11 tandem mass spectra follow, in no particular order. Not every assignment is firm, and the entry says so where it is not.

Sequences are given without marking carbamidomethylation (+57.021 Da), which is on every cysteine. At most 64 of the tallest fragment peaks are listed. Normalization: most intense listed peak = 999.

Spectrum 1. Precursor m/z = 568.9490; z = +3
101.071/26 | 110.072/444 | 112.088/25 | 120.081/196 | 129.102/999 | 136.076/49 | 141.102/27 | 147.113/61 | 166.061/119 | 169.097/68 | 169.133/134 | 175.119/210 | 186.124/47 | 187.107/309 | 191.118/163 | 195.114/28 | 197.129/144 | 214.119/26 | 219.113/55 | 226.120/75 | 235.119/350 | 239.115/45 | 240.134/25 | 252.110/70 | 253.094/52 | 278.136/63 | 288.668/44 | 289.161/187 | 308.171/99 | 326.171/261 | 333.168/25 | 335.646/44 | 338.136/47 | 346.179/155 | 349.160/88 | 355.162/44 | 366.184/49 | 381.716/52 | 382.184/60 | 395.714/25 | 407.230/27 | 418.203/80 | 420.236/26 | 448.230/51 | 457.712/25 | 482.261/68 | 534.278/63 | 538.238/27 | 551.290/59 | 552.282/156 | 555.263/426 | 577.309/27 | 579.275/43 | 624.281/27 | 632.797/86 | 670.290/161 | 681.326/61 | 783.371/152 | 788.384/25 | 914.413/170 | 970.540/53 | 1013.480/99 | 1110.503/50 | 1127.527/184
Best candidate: no peptide assigned
Neutral mass: 1703.825 Da

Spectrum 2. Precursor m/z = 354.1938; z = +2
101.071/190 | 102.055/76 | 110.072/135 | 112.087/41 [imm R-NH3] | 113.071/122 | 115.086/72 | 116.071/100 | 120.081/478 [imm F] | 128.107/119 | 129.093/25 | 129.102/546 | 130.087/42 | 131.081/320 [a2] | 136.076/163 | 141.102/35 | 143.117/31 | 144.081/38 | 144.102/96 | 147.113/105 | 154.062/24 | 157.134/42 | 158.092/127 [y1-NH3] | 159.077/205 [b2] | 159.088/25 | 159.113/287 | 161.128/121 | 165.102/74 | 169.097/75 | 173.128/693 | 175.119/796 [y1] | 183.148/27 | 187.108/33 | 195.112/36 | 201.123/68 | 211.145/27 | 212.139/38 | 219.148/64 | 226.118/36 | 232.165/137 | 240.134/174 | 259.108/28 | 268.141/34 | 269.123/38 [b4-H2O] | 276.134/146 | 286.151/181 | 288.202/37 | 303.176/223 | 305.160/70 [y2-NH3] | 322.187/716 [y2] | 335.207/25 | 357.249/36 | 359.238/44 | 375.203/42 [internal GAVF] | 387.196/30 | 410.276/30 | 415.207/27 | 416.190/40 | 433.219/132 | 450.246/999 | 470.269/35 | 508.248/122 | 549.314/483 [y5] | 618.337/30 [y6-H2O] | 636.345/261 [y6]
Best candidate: ASGAVFR
Match probability: 55%
Neutral mass: 706.373 Da

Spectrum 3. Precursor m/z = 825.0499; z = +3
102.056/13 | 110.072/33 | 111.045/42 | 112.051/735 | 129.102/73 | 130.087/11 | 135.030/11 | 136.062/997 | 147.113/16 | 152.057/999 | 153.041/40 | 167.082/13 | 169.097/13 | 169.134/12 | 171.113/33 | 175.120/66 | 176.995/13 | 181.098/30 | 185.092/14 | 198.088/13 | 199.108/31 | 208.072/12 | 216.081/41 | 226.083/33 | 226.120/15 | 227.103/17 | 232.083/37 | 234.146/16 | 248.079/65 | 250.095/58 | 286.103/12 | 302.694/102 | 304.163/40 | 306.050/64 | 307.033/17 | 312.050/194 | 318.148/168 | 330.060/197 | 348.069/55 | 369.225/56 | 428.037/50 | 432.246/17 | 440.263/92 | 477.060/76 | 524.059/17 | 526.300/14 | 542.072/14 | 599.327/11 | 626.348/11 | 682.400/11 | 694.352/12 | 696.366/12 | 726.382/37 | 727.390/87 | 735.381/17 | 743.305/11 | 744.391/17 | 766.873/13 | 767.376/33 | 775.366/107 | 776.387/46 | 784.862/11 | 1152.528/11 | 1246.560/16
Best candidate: unassigned
Neutral mass: 2472.128 Da

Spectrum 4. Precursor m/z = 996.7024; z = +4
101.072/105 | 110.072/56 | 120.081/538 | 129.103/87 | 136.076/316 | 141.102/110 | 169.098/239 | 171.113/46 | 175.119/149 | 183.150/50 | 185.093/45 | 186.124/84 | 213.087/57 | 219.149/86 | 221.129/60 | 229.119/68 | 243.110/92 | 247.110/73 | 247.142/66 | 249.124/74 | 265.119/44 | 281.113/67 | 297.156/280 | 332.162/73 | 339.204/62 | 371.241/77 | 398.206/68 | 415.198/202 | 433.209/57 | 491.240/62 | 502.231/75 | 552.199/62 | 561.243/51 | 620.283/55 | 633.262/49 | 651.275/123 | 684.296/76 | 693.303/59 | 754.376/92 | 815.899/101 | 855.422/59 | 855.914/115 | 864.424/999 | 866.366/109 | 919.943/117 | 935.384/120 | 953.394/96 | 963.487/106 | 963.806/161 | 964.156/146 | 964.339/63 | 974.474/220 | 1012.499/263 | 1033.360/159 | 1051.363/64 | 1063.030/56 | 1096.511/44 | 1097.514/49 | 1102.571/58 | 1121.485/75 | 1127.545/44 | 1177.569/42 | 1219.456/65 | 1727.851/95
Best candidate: unassigned
Neutral mass: 3982.780 Da

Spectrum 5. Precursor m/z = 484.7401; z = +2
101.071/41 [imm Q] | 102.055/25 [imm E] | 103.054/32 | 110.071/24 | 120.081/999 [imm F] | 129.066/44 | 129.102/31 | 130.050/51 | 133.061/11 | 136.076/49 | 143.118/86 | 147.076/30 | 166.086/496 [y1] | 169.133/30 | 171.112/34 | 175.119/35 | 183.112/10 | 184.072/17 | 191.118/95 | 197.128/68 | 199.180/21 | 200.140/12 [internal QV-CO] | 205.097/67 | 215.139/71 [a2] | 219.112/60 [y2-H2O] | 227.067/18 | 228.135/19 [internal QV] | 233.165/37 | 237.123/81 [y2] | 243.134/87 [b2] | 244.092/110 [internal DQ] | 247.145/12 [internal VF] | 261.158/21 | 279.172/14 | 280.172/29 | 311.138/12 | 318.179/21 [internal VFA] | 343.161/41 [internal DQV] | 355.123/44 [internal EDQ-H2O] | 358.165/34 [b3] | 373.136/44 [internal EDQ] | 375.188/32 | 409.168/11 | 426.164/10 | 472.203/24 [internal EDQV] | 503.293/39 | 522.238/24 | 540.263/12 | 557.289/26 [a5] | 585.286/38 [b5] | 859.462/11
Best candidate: LEDQVFAF
Match probability: 55%
Neutral mass: 967.466 Da

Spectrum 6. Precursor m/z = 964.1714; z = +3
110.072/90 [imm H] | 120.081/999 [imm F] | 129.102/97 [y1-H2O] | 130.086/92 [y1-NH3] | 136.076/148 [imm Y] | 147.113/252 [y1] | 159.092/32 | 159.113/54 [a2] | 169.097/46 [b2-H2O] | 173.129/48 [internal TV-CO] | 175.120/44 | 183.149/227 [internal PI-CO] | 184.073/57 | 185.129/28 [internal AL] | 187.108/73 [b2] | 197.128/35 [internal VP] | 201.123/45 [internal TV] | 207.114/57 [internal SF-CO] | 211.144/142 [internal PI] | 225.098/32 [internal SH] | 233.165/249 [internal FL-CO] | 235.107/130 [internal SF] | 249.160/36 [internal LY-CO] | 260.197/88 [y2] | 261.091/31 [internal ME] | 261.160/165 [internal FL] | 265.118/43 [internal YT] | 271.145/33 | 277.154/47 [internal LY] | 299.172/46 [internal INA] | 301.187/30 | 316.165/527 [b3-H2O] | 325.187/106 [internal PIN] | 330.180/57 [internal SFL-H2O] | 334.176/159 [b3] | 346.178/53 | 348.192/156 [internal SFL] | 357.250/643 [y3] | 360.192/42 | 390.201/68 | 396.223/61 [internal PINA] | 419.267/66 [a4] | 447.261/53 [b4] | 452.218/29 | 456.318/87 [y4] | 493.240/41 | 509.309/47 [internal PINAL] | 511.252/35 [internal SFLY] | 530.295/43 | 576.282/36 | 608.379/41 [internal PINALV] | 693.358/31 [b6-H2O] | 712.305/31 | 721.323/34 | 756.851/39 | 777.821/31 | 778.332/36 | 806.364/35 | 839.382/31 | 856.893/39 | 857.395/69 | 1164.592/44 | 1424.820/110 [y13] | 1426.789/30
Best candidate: VSFLYTVATMESHPESFPINALVPIK
Match probability: 90%
Mods: none
From protein: biotin synthase (bio-1, Q7RXK2)
Organism: Neurospora crassa
Neutral mass: 2889.492 Da

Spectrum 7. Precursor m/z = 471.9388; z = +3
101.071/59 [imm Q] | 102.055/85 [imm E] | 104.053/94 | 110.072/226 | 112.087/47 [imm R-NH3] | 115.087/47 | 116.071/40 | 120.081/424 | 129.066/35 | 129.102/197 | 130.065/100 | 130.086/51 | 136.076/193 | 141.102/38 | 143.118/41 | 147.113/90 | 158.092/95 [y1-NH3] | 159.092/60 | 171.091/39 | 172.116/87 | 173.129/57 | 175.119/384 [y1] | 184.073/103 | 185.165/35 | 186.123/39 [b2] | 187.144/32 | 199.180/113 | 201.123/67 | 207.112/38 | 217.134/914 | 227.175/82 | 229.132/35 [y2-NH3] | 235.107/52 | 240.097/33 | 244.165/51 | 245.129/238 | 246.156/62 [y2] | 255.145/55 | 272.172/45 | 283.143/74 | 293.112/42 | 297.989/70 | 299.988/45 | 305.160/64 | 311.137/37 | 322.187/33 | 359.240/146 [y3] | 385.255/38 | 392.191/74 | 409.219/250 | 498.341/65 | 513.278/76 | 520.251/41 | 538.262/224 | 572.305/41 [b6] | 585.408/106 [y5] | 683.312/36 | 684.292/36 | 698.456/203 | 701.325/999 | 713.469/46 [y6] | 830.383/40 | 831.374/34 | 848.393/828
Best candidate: GKGDTLEQLLLAR
Match probability: 90%
Mods: none
From protein: Protein CASP (NCU04124, Q1K7M7)
Organism: Neurospora crassa
Neutral mass: 1412.795 Da

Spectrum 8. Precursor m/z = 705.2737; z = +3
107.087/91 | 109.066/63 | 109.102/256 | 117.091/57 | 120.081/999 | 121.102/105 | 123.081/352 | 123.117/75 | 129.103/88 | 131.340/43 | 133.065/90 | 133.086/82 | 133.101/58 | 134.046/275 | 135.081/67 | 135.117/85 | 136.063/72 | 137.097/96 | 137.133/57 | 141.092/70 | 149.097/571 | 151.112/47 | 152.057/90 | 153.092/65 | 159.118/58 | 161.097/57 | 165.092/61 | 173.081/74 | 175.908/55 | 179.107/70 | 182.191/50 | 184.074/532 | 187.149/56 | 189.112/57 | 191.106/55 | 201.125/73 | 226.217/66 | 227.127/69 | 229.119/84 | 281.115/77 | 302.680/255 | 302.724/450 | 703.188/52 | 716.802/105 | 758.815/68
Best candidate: no peptide assigned
Neutral mass: 2112.799 Da

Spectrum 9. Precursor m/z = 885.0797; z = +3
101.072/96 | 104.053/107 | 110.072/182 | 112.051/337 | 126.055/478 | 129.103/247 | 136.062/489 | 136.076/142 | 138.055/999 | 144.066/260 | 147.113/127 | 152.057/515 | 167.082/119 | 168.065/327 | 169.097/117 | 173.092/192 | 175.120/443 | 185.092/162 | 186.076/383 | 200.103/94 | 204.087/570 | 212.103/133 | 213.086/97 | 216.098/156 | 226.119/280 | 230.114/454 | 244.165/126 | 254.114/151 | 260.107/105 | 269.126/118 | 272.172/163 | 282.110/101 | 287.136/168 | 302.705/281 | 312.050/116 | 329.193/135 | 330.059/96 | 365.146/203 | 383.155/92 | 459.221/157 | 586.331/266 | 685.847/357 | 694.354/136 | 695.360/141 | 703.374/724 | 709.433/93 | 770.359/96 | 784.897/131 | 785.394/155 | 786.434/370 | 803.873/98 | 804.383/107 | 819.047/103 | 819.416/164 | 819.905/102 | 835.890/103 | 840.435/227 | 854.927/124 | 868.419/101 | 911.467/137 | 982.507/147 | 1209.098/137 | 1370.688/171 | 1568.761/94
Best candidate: not identified
Neutral mass: 2652.217 Da

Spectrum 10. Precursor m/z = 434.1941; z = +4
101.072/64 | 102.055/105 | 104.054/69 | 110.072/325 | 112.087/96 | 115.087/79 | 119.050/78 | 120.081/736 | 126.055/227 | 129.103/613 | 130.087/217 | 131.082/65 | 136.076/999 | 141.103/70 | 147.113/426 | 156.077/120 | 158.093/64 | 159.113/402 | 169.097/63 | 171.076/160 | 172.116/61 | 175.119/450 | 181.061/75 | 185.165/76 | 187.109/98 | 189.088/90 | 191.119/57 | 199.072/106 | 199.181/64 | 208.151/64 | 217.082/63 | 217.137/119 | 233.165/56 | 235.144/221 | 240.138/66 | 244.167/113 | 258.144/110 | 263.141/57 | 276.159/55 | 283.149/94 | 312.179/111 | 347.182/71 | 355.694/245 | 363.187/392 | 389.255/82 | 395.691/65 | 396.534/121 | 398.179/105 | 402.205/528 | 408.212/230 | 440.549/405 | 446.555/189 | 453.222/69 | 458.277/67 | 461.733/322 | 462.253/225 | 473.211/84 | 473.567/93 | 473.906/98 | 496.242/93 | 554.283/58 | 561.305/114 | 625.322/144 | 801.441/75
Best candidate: unassigned
Neutral mass: 1732.747 Da

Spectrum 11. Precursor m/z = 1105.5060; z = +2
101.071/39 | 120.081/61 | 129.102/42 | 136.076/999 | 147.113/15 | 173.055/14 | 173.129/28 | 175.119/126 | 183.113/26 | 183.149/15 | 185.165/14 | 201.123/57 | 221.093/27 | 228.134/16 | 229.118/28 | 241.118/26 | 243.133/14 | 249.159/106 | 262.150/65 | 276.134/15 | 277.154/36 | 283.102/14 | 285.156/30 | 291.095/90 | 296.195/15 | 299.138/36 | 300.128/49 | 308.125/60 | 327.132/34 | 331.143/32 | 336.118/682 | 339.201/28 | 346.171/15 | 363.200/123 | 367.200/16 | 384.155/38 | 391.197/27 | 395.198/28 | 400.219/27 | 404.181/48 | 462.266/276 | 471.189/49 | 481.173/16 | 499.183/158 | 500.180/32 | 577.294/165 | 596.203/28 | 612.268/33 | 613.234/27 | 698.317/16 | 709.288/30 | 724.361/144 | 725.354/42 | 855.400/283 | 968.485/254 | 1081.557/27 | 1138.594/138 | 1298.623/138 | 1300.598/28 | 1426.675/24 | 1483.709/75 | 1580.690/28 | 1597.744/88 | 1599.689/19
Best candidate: no confident match
Neutral mass: 2208.997 Da

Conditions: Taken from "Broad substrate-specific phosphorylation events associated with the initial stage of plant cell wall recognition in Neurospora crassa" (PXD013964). Sample from Neurospora crassa. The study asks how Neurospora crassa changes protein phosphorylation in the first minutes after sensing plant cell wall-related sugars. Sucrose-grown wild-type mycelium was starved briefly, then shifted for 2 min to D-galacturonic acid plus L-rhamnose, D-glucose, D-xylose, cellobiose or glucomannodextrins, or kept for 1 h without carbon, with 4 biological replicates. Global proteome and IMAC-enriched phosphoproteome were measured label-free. Protease for the digest: trypsin. The instrument used was Q Exactive.